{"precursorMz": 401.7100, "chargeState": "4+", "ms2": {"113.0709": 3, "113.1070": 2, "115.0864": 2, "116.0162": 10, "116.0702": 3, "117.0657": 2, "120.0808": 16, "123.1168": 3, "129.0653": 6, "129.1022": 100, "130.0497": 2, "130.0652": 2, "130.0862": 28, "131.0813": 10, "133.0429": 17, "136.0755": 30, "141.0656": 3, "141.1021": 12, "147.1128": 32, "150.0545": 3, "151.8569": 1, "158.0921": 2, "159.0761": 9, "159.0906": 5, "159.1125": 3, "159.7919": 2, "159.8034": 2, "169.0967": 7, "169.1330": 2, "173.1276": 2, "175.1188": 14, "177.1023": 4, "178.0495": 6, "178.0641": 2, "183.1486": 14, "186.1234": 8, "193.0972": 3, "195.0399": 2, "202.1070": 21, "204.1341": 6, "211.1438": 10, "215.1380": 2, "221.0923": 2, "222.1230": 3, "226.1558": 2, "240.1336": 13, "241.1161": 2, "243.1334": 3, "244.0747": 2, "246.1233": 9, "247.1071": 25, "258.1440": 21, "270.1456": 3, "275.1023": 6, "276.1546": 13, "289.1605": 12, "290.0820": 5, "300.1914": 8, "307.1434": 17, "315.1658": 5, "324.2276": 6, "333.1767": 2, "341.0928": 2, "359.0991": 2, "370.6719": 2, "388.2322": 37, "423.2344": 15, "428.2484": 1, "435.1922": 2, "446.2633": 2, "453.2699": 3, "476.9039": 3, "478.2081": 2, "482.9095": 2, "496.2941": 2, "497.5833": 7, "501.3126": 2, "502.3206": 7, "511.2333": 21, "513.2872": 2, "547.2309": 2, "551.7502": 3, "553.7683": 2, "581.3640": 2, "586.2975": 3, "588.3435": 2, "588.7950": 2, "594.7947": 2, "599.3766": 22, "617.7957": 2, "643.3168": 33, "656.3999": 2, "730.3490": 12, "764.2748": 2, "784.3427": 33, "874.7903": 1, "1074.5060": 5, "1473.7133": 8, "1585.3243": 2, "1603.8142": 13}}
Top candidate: [+57.0215]-LKEC[+57.0215]C[+57.0215]EKPLLEK (moderate); LK[+57.0215]EC[+57.0215]C[+57.0215]EKPLLEK (very weak); LKE[+57.0215]C[+57.0215]C[+57.0215]EKPLLEK (very weak)
Too few site-determining ions to place the modification firmly.
Measured neutral mass: 1602.811 Da
Explained peaks under the best match:
ion	m/z
y1-H2O	129.1022
y1-NH3	130.0862
imm(C(cam))	133.0429
b2-H2O++	141.1021
y1	147.1128
y2-H2O	258.1440
y2	276.1546
y5++	300.1914
b3	428.2484
y4	502.3206
b8++	551.7502
y5-H2O	581.3640
y9++	588.7950
y5	599.3766
parent	1603.8142

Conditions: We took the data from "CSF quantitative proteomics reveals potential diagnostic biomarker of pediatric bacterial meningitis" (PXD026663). Species of origin: Homo sapiens. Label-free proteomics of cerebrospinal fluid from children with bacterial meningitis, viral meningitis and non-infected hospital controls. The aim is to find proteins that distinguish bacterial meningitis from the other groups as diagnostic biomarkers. The sample: material: cerebrospinal fluid. Digest: trypsin. Which instrument? Q Exactive. These are deconvoluted peaks, so an ion of higher charge, the precursor included, can appear at its 1+ m/z.